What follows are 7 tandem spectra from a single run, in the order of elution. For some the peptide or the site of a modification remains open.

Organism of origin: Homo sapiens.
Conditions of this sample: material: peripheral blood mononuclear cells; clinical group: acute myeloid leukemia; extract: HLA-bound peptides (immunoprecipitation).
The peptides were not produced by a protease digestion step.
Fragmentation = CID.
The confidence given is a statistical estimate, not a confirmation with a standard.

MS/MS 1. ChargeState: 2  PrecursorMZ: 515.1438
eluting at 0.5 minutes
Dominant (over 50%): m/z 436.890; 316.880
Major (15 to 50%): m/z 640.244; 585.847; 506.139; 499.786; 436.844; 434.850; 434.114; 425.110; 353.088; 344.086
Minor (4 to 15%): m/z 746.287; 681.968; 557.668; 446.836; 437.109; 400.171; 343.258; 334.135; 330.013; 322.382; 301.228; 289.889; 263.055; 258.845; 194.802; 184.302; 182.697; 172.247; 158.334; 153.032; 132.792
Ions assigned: none made
Candidates: unknown
Precursor neutral mass: 1028.273 Da

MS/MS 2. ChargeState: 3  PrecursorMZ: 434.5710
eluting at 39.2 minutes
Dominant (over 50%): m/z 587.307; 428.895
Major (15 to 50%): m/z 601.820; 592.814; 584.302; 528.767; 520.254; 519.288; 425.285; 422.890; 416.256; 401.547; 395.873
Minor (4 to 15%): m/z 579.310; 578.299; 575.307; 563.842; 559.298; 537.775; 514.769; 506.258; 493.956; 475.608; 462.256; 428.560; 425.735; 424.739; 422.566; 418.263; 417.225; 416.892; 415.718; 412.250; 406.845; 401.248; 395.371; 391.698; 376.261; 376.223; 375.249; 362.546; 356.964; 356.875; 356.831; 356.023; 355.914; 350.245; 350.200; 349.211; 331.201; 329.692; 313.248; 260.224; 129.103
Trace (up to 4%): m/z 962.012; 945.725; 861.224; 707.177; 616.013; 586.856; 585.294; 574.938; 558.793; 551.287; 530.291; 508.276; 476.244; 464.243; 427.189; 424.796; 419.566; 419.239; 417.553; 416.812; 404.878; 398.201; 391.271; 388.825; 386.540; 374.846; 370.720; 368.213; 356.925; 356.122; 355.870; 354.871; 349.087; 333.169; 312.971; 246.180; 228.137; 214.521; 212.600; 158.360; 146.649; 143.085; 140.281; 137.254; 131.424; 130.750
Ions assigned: 246.180 is y2 +KV; 508.276 is y9++; 558.793 is y10++ +T; 587.307 is y11++ +G; 350.200 is b7++; 415.718 is b8++ +M; 464.243 is b9++ +P; 528.767 is b10++ +E; 592.814 is b11++ +K; 578.299 is y11-H2O++; 520.254 is b10-NH3++; 584.302 is b11-NH3++; 428.560 is precursor-H2O+++; 428.895 is precursor-NH3+++
Candidates:
1. KGTANARMPEKV: probable, 95%
Chemical formula: C54H96N18O17S
Mass error: -0.8 ppm
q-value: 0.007
Protein: Large ribosomal subunit protein eL19 (RPL19, P84098)
Precursor neutral mass: 1300.691 Da

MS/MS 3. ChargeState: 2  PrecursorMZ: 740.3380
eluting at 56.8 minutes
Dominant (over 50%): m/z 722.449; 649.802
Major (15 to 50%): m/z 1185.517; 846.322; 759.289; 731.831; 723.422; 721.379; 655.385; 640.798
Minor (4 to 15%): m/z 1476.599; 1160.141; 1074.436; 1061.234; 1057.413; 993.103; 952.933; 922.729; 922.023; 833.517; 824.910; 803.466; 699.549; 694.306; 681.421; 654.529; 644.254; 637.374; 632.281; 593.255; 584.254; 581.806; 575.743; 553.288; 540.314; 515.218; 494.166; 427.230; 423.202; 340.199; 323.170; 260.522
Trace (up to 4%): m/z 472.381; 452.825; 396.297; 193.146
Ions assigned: 721.379 is y6; 515.218 is b4; 644.254 is b5 +E; 759.289 is b6 +D; 846.322 is b7 +S; 1057.413 is b9 +PN; 1185.517 is b10 +K; 593.255 is b10++; 649.802 is b11++ +L; 584.254 is b10-H2O++; 640.798 is b11-H2O++; 731.831 is precursor-NH3++; 340.199 is internal-PNK; 427.230 is internal-SPNK
Candidates:
1. RNEDEDSPNKLY: confident, 98%
Chemical formula: C61H94N18O25
Mass error: -1.6 ppm
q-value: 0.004
Protein: Large ribosomal subunit protein eL31 (RPL31, P62899)
Precursor neutral mass: 1478.661 Da

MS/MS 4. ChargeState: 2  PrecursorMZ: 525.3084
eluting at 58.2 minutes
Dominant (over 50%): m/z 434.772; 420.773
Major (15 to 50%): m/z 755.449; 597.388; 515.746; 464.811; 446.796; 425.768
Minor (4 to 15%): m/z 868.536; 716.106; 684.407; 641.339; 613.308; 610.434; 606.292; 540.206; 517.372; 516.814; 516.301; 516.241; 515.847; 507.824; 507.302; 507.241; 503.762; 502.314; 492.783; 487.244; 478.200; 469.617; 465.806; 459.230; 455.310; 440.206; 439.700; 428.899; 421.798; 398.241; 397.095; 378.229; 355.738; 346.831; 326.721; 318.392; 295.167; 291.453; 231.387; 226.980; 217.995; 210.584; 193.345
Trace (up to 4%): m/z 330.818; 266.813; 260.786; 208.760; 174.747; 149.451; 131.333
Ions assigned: 295.167 is y2 +IY; 455.310 is b4; 597.388 is b6 +AA; 684.407 is b7 +S; 755.449 is b8 +A; 378.229 is b8++; 868.536 is b9 +I; 434.772 is b9++; 425.768 is b9-H2O++; 516.301 is precursor-H2O++
Candidates:
1. GLKRAASAIY: likely, 80%
Precursor neutral mass: 1048.602 Da

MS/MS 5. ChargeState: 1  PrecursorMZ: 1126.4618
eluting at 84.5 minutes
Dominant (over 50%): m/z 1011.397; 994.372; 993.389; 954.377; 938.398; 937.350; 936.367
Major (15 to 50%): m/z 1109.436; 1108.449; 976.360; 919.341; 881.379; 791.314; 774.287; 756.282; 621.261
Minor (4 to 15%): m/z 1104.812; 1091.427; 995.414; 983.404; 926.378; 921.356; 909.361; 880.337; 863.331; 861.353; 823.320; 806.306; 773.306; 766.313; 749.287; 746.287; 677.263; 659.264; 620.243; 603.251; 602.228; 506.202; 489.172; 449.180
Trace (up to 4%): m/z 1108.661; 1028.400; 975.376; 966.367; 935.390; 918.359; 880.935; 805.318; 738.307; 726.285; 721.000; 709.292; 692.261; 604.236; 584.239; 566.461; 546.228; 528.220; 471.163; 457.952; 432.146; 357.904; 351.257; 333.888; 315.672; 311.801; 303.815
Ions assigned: 621.261 is y7; 881.379 is y9 +PY; 938.398 is y10 +G; 995.414 is y11 +G; 506.202 is b5; 620.243 is b7 +GG; 677.263 is b8 +G; 791.314 is b9 +N; 954.377 is b10 +Y; 1011.397 is b11 +G; 604.236 is y7-NH3; 659.264 is b8-H2O; 773.306 is b9-H2O; 774.287 is b9-NH3; 936.367 is b10-H2O; 937.350 is b10-NH3; 993.389 is b11-H2O; 994.372 is b11-NH3; 926.378 is a10; 983.404 is a11; 1108.449 is precursor-H2O; 1109.436 is precursor-NH3; 546.228 is internal-PYGGGN
Candidates:
1. MGGPYGGGNYGP: confident, 99%
Chemical formula: C49H67N13O16S
Mass error: -0.4 ppm
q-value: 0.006
Protein: Heterogeneous nuclear ribonucleoproteins A2/B1 (HNRNPA2B1, P22626)
Precursor neutral mass: 1125.455 Da

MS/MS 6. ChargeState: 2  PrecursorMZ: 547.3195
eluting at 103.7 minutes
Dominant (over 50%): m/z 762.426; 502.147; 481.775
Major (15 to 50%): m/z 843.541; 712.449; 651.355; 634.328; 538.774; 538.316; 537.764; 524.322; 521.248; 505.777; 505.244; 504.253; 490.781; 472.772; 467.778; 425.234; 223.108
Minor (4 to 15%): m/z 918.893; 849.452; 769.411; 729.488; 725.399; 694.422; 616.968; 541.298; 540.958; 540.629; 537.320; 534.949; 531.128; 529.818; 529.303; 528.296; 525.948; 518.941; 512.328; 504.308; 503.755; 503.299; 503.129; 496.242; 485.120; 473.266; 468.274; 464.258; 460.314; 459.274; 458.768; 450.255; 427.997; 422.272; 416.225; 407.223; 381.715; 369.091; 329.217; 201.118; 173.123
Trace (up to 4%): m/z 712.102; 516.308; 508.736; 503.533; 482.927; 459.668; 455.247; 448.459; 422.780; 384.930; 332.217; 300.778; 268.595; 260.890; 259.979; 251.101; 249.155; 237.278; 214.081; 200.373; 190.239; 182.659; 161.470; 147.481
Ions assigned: none made
Candidates: none found
Precursor neutral mass: 1092.624 Da

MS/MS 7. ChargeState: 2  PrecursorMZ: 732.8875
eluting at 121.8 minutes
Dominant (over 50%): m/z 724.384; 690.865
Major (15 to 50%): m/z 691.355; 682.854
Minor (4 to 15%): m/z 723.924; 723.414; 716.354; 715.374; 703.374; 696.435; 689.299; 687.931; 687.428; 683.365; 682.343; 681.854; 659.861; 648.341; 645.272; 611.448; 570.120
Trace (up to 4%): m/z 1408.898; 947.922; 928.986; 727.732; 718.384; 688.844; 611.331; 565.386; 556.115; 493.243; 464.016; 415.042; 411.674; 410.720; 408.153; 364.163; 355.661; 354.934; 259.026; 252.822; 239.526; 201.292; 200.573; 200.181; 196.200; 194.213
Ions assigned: none made
Candidates: unknown
Precursor neutral mass: 1463.760 Da